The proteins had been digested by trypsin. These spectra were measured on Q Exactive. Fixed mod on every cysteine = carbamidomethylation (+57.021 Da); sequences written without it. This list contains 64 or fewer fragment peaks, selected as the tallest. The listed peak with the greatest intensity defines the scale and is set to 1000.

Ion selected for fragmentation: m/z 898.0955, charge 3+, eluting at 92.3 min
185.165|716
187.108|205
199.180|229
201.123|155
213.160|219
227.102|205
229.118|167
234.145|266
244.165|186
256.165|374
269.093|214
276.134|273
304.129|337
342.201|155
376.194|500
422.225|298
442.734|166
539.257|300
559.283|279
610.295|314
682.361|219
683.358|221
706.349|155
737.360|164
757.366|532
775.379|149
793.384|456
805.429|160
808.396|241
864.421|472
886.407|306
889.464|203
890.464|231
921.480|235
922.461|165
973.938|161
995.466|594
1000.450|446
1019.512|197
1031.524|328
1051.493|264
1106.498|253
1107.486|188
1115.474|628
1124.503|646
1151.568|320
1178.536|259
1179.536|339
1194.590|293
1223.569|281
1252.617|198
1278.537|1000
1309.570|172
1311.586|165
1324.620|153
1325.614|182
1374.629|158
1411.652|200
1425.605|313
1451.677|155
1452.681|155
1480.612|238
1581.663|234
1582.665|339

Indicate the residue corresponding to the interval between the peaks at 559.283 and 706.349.
Difference 147.066, in line with phenylalanine (F) (residue mass 147.068).

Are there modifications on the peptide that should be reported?
No, none.

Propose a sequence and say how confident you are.
KVLFEMGPEYSSTVEMASFHSTSK
Probability correct: 99%

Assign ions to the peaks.
234.145  y2 +SK
422.225  y4 +ST
559.283  y5 +H
706.349  y6 +F
793.384  y7 +S
864.421  y8 +A
995.466  y9 +M
1124.503  y10 +E
1223.569  y11 +V
1324.620  y12 +T
1411.652  y13 +S
805.429  b7
1031.524  b9 +PE
1194.590  b10 +Y
1179.536  b21²⁺
775.379  y7-H2O
1106.498  y10-H2O
1107.486  y10-NH3
442.734  b8-H2O²⁺
1451.677  b13-H2O
1452.681  b13-NH3
1325.614  y12 13C

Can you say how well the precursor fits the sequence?
Calculated m/z: 898.0926; error: +3.2 ppm.

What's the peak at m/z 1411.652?
The peak at m/z 1411.652 belongs to y13, i.e. the last 13 residues (STVEMASFHSTSK), charge 1+.

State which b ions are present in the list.
b7, b9, b10 and b21.

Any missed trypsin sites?
1 missed, following K1.